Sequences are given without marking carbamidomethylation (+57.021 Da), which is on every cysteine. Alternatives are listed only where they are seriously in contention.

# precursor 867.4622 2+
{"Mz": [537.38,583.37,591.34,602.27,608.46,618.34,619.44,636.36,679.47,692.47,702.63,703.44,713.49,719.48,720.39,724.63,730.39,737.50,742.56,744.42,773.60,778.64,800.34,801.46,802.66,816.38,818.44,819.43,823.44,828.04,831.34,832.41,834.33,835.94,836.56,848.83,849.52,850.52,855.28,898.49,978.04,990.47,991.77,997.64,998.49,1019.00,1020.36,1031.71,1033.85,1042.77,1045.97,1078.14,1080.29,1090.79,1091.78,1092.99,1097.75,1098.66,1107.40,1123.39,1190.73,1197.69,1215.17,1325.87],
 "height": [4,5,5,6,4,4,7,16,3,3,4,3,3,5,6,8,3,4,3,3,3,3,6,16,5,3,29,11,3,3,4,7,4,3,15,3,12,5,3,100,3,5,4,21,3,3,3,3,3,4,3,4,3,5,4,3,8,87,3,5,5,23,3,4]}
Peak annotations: 583.37 is y4; 730.39 is y5; 801.46 is y6; 898.49 is y7; 997.64 is y8; 1098.66 is y9; 1197.69 is y10; 1325.87 is y11; 537.38 is b4; 636.36 is b5; 737.50 is b6; 836.56 is b7; 713.49 is y5-NH3; 618.34 is b5-H2O; 719.48 is b6-H2O; 818.44 is b7-H2O; 802.66 is y6 13C; 998.49 is y8 13C
Sequences that fit: {"FFNQVTVPAFWEIK(+8)": "99%"}
Chemical formula: C80[13C]6H120N16[15N]2O20
Calculated monoisotopic mass: 1732.9068 Da
From protein: UDP-N-acetylglucosamine--peptide N-acetylglucosaminyltransferase stabilizing protein GtfB (gtfB, A0A0H3KFC6)
Protein positions: 62-75
Precursor neutral mass: 1732.910 Da

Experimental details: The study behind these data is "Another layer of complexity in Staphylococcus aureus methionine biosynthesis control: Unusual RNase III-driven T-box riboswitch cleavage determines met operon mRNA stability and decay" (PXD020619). The sample originates from Staphylococcus aureus subsp. aureus str. Newman. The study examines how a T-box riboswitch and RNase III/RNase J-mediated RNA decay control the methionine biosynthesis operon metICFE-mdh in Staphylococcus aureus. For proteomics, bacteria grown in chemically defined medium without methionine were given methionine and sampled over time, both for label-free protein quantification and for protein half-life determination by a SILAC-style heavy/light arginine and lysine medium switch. Cleavage enzyme: trypsin. Fragmented by CID. Fragment tolerance: 0.5 m/z.